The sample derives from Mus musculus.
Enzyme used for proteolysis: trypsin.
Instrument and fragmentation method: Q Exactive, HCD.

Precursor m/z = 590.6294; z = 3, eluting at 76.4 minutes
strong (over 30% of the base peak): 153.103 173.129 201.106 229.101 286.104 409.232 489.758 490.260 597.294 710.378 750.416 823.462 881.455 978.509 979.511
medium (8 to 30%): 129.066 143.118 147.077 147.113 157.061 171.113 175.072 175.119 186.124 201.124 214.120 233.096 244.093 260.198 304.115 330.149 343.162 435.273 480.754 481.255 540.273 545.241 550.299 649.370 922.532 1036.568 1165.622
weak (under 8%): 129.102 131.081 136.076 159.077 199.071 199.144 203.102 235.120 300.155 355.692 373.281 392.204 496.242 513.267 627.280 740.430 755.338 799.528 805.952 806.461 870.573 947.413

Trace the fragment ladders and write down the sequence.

The precursor at m/z 590.6294 with charge 3+ has a neutral mass of 1768.866 Da.

y-ion ladder, read starting at the C-terminus, from H2O plus a proton (19.018):
y1 175.119: +156.101 = R
y3 409.232: +234.113 = possibly A + Y, or F + S, or H + P (order not shown)
y4 540.273: +131.041 = M
y5 597.294: +57.021 = G
y6 710.378: +113.084 = L/I
y7 823.462: +113.084 = L/I
y8 922.532: +99.070 = V
y9 1036.568: +114.036 = N
y10 1165.622: +129.054 = E
MH+ minus the last y ion: 604.25 = an unread stretch

The b series is read from the N-terminus and starts from a proton (1.007):
b2 175.072: +174.065 = a gap consistent with S + S
b3 304.115: +129.043 = E
b? 947.413: +643.298 = an unread stretch

From b 304.115, y 1165.622 and the neutral mass: 301.14 = an unread stretch

Partial sequence: [174.065 Da]E[301.14 Da]ENVLLGM[234.113 Da]R. Mass does not tell L from I, so L stands for either.

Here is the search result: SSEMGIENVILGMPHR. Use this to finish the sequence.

174.065 = SS (calculated 174.064)
301.14 = MGI (calculated 301.146)
234.113 = PH (calculated 234.112)
Whole peptide: calculated 1768.860 Da, measured 1768.866.

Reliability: 0.99
What each peak is: 175.12 y1, 409.23 y3, 540.27 y4, 597.29 y5, 710.38 y6, 355.69 y6²⁺, 823.46 y7, 922.53 y8, 1036.57 y9, 1165.62 y10, 175.07 b2, 304.12 b3, 947.41 b9, 392.20 y3-NH3, 157.06 b2-H2O, 286.10 b3-H2O, 147.08 a2, 300.16 int GIE, 343.16 int ENV